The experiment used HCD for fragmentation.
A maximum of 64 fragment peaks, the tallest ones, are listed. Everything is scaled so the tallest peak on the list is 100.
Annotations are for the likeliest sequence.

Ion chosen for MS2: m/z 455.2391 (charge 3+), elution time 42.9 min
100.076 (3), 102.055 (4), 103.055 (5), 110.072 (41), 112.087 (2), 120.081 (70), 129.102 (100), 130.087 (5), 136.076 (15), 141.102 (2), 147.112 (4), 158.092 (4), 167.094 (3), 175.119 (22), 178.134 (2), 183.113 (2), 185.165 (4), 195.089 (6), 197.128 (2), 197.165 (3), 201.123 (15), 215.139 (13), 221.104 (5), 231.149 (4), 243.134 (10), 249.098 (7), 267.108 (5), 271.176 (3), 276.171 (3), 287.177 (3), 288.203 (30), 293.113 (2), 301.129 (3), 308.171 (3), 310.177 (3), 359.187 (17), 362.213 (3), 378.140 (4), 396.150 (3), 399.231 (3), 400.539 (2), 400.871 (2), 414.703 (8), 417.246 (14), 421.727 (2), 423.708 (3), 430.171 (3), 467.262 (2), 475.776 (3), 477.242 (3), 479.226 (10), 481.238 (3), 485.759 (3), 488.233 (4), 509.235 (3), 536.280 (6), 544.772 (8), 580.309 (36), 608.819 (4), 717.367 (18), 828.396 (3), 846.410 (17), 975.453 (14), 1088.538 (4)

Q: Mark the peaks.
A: 102.055 is E immonium, 110.072 is H immonium, 112.087 is R-17 immonium, 120.081 is F immonium, 136.076 is Y immonium, 158.092 is y1-17, 175.119 is y1, 215.139 is internal-LE-28, 243.134 is internal-LE, 249.098 is internal-EH-18, 267.108 is internal-EH, 271.176 is y2-17, 276.171 is b2, 288.203 is y2, 293.113 is internal-YE, 301.129 is internal-HY, 359.187 is y5^2, 378.140 is internal-EEH-18, 396.150 is internal-EEH, 399.231 is y3-18, 414.703 is y6-18^2, 417.246 is y3, 423.708 is y6^2, 430.171 is internal-EHY, 479.226 is y7-18^2, 488.233 is y7^2, 509.235 is internal-LEEH, 544.772 is y8^2, 580.309 is y4, 608.819 is y9^2, 717.367 is y5, 828.396 is y6-18, 846.410 is y6, 975.453 is y7, 1088.538 is y8

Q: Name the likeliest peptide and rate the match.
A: {"FKLEEHYELR": "99%"}

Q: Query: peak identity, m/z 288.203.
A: mz=288.203; ion=y2; description=the last 2 residues (LR), charge 1+

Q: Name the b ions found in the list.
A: b2.

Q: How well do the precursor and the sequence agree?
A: A theoretical m/z of 455.2383 puts the error at +1.7 ppm.